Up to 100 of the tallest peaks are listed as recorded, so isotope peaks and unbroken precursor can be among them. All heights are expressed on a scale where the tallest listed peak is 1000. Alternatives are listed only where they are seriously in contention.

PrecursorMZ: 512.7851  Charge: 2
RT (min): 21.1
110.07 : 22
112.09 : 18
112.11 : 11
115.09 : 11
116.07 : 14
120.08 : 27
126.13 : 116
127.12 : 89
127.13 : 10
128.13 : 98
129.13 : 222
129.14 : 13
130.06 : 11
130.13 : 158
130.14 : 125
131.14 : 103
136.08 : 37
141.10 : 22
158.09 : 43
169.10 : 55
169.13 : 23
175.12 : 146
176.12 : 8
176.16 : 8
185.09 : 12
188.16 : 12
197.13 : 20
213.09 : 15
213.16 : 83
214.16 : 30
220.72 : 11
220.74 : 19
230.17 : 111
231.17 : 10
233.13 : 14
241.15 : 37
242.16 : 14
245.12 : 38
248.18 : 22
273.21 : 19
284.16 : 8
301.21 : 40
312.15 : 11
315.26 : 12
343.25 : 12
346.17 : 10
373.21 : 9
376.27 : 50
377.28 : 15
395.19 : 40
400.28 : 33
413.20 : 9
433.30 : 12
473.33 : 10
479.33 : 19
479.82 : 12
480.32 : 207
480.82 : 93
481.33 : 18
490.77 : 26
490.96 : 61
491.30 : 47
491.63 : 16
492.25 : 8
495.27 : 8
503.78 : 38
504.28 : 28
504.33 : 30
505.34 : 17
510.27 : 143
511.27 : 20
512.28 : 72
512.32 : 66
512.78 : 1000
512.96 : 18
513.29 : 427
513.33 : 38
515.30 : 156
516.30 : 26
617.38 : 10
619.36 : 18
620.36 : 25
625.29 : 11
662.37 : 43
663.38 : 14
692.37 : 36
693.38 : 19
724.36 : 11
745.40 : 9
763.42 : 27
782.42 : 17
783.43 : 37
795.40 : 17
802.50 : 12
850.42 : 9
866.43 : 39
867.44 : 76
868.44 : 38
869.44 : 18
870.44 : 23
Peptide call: [+229.1629]-AVDFTSR [confident]
Mods: a TMT 6/10/11-plex tag on the N-terminus; Molecular formula: C42[13C]4H74N11[15N]O14; Error: +0.4 ppm; Intensity explained: 65%; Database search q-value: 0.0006; Termini: one end was not made by the enzyme; Order not shown by the fragments: none
Fragment annotation: 112.09: immonium R-NH3; 120.08: immonium F; 126.13: reporter; 127.12: reporter; 127.13: reporter; 128.13: reporter; 129.13: reporter; 129.14: reporter; 130.13: reporter; 130.14: reporter; 131.14: reporter; 158.09: y1-NH3; 175.12: y1; 176.12: y1 isotope; 230.17: cleaved tag; 231.17: cleaved tag isotope; 245.12: y2-NH3; 273.21: a1; 301.21: b1; 346.17: y3-NH3; 400.28: b2; 492.25: y4-H2O; 503.78: precursor-H2O 2+; 504.28: precursor-H2O 2+ isotope; 510.27: y4; 511.27: y4 isotope; 512.78: precursor 2+; 513.29: precursor 2+ isotope; 515.30: b3; 516.30: b3 isotope; 625.29: y5; 662.37: b4; 663.38: b4 isotope; 724.36: y6; 745.40: b5-H2O; 763.42: b5

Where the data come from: Sample organism: Oceanidesulfovibrio marinus. Conditions of this sample: run type: fraction series; strain: CS1; material: cells. Proteins were subjected to digestion with trypsin. Spectra were recorded on Q Exactive Plus using HCD fragmentation.